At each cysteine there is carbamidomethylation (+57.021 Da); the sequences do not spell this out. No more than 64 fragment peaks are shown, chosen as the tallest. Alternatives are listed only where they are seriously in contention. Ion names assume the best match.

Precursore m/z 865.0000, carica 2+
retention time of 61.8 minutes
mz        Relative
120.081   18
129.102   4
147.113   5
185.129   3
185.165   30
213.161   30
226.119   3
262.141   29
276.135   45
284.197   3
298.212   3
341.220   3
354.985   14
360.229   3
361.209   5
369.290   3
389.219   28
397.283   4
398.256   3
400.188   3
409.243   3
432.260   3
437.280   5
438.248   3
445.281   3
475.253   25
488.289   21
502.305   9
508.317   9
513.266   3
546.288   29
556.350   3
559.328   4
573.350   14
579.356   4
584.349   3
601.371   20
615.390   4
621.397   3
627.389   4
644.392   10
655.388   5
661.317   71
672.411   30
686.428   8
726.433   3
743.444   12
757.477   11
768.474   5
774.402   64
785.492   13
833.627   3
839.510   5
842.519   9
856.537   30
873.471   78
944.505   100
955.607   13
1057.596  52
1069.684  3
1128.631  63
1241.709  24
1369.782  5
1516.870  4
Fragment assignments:
mz,ion
147.11,y1
262.14,y2
361.21,y3
475.25,y4
546.29,y5
661.32,y6
774.40,y7
873.47,y8
944.51,y9
1057.60,y10
1128.63,y11
1241.71,y12
1369.78,y13
213.16,b2
360.23,b3
488.29,b4
601.37,b5
672.41,b6
785.49,b7
856.54,b8
955.61,b9
129.10,y1-H2O
584.35,b5-NH3
655.39,b6-NH3
768.47,b7-NH3
839.51,b8-NH3
185.17,a2
185.13,internal-LA
276.14,internal-FQ
284.20,internal-LAV
298.21,internal-LAL
389.22,internal-IFQ
397.28,internal-LAVL
502.31,internal-IFQL
120.08,immonium F
Peptide call: VIFQLALAVLDANVDK
Probability: 0.99
Close rivals: nothing close
Modified residues: none; Precursor error: +1.9 ppm; Explained intensity: 84%; Backbone bonds with an ion: 14 of 15; Protein: TBC1 domain family member 9 (TBC1D9, Q6ZT07); Taxon: Homo sapiens

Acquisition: The sample material stems from Homo sapiens. Digestion protease: trypsin. Fragmentation technique: HCD.